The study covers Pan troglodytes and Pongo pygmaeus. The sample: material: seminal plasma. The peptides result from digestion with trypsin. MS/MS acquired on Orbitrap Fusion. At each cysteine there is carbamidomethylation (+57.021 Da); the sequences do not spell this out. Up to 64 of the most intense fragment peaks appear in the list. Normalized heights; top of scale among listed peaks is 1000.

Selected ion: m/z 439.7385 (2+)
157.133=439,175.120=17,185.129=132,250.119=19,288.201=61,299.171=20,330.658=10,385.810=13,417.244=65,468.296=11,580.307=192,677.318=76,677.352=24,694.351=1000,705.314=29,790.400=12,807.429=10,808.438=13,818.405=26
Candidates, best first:
  ALNYEIR [0.99]
PTMs: none | Monoisotopic mass: 877.4658 Da | Explained intensity: 93% | Backbone bonds with an ion: 6 of 6 | From protein: Pentraxin family member (APCS, A0A6D2XZ22) | Order taken from the database: none
Peaks accounted for: 694.351 (y5), 157.133 (a2), 580.307 (y4), 185.129 (b2), 677.318 (y5-17), 417.244 (y3), 288.201 (y2), 299.171 (b3), 175.120 (y1), 790.400 (y6-17), 807.429 (y6)